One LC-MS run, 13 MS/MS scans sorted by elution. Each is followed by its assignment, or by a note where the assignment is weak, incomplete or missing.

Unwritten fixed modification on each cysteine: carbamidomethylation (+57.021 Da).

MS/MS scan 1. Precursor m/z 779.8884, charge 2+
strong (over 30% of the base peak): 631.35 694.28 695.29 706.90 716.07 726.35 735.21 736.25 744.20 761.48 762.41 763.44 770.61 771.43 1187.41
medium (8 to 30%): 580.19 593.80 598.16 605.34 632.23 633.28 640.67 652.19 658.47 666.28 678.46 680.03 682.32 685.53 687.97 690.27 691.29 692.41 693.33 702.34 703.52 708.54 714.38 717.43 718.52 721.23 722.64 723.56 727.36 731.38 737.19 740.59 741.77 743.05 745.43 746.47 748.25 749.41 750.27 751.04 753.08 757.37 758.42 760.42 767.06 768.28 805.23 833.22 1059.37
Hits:
  DSFMSQHPEKPKK, almost certain, 99%
Backbone bonds with an ion: 4 of 12
Assignments:
m/z 706.90: b12++
m/z 726.35: y6+
m/z 727.36: y6+ iso1
m/z 770.61: parent-H2O++
m/z 833.22: b7+
m/z 1059.37: b9+
m/z 1187.41: b10+

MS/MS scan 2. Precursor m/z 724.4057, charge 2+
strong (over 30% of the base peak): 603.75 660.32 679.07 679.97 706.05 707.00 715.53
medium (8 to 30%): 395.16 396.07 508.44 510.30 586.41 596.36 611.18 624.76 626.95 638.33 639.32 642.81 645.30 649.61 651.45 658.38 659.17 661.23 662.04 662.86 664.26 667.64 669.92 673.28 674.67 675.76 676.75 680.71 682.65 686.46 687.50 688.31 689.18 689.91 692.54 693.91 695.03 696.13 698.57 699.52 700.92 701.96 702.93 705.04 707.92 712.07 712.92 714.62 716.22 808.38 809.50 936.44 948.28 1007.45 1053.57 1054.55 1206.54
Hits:
  KIAQAQGLKDGYR, almost certain, 99%
Backbone bonds with an ion: 8 of 12
Assignments:
m/z 395.16: y3+
m/z 396.07: y3+ iso1
m/z 510.30: y4+
m/z 603.75: y11++
m/z 638.33: y5+
m/z 660.32: y12++
m/z 715.53: parent-H2O++
m/z 808.38: y7+
m/z 809.50: y7+ iso1
m/z 936.44: y8+
m/z 1007.45: y9+
m/z 1053.57: b10+
m/z 1054.55: b10+ iso1
m/z 1206.54: y11+

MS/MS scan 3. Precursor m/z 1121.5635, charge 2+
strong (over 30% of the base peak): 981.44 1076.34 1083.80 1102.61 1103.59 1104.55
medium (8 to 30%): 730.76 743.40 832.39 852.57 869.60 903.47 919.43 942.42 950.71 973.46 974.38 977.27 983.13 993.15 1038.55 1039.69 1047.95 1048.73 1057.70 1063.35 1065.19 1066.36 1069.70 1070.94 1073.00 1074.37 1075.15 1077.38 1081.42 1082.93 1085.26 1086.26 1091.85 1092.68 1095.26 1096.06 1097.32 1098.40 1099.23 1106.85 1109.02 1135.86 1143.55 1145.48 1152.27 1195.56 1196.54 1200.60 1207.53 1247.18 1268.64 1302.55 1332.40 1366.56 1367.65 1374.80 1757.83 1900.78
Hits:
  MKVEMEQGLSKETHEAAPVK, highly likely, 90%
Backbone bonds with an ion: 6 of 19
Assignments:
m/z 852.57: y8+
m/z 942.42: y17++
m/z 981.44: y9+
m/z 1196.54: y11+
m/z 1366.56: y13+
m/z 1757.83: b15+

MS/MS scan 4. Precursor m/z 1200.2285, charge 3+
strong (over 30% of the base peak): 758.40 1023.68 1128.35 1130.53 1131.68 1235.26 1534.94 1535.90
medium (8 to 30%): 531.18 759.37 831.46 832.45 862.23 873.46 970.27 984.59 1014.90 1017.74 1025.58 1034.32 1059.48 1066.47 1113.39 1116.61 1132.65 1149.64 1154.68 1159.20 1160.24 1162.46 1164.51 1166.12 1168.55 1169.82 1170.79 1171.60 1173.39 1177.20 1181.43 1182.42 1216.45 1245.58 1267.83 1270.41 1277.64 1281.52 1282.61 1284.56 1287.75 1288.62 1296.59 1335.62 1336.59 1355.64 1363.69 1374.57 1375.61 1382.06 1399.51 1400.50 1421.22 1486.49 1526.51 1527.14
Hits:
  SESNLPSSSSSESGPHRPCLKEDAGEDTALLGAGR, highly likely, 90%
Backbone bonds with an ion: 11 of 34
Assignments:
m/z 531.18: b5+
m/z 758.40: y8+
m/z 759.37: y8+ iso1
m/z 873.46: y9+
m/z 1014.90: y19++
m/z 1023.68: y30+++
m/z 1059.48: y11+
m/z 1128.35: y33+++
m/z 1130.53: y12+
m/z 1131.68: y12+ iso1
m/z 1168.55: b22-H2O++
m/z 1235.26: b23++
m/z 1245.58: y13+
m/z 1355.64: y26++
m/z 1363.69: b26++
m/z 1374.57: y14+
m/z 1375.61: y14+ iso1
m/z 1421.22: b27++
m/z 1486.49: y29++
m/z 1534.94: y30++

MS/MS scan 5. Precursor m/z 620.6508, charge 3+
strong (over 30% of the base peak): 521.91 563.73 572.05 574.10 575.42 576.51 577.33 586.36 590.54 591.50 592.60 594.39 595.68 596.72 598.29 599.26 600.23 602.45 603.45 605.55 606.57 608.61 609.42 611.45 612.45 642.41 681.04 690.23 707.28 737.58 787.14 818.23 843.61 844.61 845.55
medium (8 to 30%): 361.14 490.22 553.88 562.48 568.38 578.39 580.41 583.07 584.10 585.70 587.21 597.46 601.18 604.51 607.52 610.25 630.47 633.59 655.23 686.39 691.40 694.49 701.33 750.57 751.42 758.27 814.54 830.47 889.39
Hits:
  AGRELQSTQAQLSEWR, almost certain, 99%
Backbone bonds with an ion: 7 of 15
Assignments:
m/z 361.14: y2+
m/z 490.22: y3+
m/z 521.91: b10++
m/z 577.33: y4+
m/z 578.39: y4+ iso1
m/z 585.70: b11++
m/z 603.45: y10++
m/z 642.41: b12++
m/z 655.23: b6+
m/z 690.23: y5+
m/z 750.57: b14++
m/z 818.23: y6+
m/z 843.61: b15++ or b8+
m/z 889.39: y7+

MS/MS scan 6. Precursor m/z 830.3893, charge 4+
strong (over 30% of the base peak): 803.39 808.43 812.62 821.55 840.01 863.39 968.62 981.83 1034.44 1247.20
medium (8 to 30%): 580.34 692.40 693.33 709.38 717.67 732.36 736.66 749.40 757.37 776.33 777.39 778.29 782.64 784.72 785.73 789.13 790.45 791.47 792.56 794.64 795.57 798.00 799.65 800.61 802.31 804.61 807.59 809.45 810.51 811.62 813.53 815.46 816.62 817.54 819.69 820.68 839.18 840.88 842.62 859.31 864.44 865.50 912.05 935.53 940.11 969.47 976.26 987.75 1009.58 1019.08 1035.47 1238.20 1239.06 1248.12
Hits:
  TVGTPIASVPGSTNTGTVPGSEKDSDPMETEEK, highly likely, 90%
Backbone bonds with an ion: 6 of 32
Assignments:
m/z 709.38: b8-H2O+
m/z 808.43: b9-H2O+
m/z 809.45: b9-H2O+ iso1
m/z 840.01: y15++
m/z 863.39: y7+
m/z 940.11: y17++
m/z 968.62: y18++
m/z 1019.08: y19++
m/z 1247.20: y24++

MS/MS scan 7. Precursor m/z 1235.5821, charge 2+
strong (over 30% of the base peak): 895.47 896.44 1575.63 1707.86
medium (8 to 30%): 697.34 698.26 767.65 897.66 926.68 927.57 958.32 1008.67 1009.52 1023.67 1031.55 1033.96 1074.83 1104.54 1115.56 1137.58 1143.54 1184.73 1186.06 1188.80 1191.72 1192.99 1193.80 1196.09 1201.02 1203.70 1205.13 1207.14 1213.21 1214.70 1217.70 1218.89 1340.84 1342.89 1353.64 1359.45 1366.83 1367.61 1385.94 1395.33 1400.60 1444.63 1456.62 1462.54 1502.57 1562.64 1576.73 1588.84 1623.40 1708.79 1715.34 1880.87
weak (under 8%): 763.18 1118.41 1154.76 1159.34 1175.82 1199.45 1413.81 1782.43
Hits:
  ALGYWGDPEDTQELPTPEAAPGR, highly likely, 90%
Backbone bonds with an ion: 7 of 22
Assignments:
m/z 697.34: y7+
m/z 698.26: y7+ iso1
m/z 763.18: b7+
m/z 895.47: y9+
m/z 896.44: y9+ iso1
m/z 1008.67: y10+
m/z 1009.52: y10+ iso1
m/z 1104.54: b10+
m/z 1137.58: y11+
m/z 1143.54: y21++
m/z 1366.83: y13+
m/z 1444.63: b13-H2O+
m/z 1462.54: b13+
m/z 1575.63: b14+
m/z 1576.73: b14+ iso1
m/z 1707.86: y16+
m/z 1708.79: y16+ iso1

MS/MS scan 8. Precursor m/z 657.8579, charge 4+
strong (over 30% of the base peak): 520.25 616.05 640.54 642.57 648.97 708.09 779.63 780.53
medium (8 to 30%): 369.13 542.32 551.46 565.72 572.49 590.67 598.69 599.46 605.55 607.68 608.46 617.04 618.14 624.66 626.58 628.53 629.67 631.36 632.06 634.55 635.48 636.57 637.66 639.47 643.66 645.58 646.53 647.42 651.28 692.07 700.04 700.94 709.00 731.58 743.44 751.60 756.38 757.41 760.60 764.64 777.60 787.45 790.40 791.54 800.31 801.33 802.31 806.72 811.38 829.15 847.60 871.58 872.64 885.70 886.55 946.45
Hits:
  GAGTDEKVLTEIIASRTPEELSAIK, highly likely, 90%
Backbone bonds with an ion: 5 of 24
Assignments:
m/z 551.46: b11++
m/z 616.05: y11++
m/z 708.09: y13++
m/z 743.44: b15++ or y20+++
m/z 764.64: y14++
m/z 829.15: y15++
m/z 871.58: b9+

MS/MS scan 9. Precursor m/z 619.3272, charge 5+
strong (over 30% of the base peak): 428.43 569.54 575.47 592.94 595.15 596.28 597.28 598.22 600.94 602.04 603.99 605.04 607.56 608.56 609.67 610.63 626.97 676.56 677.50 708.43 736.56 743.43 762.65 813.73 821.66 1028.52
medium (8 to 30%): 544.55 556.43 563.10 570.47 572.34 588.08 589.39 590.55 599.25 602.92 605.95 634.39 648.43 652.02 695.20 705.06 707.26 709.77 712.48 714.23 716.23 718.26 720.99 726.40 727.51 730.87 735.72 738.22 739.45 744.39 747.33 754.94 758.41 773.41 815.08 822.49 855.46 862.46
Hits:
  NIILEEGKEILVGDVGQTVDDPYTTFVK, highly likely, 90%
Backbone bonds with an ion: 8 of 27
Assignments:
m/z 595.15: y5+
m/z 626.97: b11++
m/z 676.56: b12++
m/z 705.06: b13++
m/z 712.48: b6+
m/z 758.41: y6+
m/z 762.65: b14++
m/z 855.46: y7+

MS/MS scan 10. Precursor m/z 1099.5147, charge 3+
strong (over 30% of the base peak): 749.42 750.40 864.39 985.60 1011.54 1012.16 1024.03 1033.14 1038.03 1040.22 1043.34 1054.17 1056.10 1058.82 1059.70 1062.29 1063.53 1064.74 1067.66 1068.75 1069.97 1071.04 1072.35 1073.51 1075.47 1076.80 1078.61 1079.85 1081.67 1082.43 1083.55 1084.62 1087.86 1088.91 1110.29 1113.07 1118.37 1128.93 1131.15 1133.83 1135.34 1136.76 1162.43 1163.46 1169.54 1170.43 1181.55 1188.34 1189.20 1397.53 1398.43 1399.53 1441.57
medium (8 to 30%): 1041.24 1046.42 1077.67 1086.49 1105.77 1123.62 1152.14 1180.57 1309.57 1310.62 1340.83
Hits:
  QTSVPYYVEIFSTCNPLQSSMDPGYGTVR, highly likely, 90%
Backbone bonds with an ion: 7 of 28
Assignments:
m/z 749.42: y7+
m/z 750.40: y7+ iso1
m/z 864.39: y8+
m/z 985.60: y18++
m/z 1064.74: b18++
m/z 1067.66: b9+
m/z 1068.75: b9+ iso1
m/z 1169.54: y11+
m/z 1170.43: y11+ iso1
m/z 1180.57: b10+
m/z 1309.57: b11-H2O+
m/z 1310.62: b11-H2O+ iso1
m/z 1441.57: y25++

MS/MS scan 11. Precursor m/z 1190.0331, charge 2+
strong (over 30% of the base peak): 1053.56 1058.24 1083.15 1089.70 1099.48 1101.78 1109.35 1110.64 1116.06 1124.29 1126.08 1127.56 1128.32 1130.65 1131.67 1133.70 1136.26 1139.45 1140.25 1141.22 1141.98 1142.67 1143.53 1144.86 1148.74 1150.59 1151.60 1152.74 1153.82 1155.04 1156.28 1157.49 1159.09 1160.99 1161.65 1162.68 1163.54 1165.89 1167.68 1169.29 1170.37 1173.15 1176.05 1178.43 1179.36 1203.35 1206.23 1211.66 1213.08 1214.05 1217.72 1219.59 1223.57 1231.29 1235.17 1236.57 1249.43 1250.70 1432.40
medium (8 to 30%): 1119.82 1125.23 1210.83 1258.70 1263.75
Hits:
  DQSHNENEEDKVSSSSFRQR, about even, 60%
Assignments:
m/z 1053.56: y9+

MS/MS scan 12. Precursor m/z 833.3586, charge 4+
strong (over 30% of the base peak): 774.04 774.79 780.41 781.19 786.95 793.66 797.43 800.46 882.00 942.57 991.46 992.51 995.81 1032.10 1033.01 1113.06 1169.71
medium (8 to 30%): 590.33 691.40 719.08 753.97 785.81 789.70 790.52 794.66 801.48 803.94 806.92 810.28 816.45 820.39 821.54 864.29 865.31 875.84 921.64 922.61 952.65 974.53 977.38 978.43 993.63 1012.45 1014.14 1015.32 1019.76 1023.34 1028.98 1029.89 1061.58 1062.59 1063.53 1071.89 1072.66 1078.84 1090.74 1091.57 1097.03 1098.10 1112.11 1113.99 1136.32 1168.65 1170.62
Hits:
  VEDYEPYPDDGMGYGDYPMLPNRSQHER, about even, 60%
Assignments:
m/z 816.45: b14++
m/z 1023.34: y8+ or b18-H2O++
m/z 1098.10: b19++
m/z 1112.11: y19++
m/z 1169.71: y20++

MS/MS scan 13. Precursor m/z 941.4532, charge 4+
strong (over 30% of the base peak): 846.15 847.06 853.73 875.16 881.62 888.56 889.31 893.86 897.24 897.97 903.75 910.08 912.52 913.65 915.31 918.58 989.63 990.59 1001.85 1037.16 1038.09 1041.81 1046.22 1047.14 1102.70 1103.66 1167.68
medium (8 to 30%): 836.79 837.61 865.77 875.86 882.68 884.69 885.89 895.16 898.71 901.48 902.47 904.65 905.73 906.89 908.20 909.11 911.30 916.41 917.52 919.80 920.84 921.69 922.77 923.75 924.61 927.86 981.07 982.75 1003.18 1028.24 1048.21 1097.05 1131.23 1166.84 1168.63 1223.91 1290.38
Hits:
  KQVEVDAQQCMLEILDTAGTEQFTAMRDLYMK, highly likely, 90%
Backbone bonds with an ion: 6 of 31
Assignments:
m/z 989.63: y17++
m/z 1001.85: b17++
m/z 1037.16: b18++
m/z 1046.22: y18++
m/z 1102.70: y19++
m/z 1223.91: y21++

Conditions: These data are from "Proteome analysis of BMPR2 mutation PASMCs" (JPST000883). The biological source of the sample is Mus musculus. The study examines how deleting PERK changes the proteome of pulmonary artery smooth muscle cells carrying a BMPR2 mutation under hypoxia. Cells with conditional PERK knockout are compared with PERK-intact cells, all under hypoxia. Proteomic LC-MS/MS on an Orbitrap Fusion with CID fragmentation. Sample details: material: pulmonary artery smooth muscle cells; genotype: BMPR2 mutant, PERK conditional knockout; treatment: hypoxia. For digestion, trypsin was used. Instrument for these spectra: Orbitrap Fusion ETD. Fragment masses are of low resolution, good to about 0.5 m/z.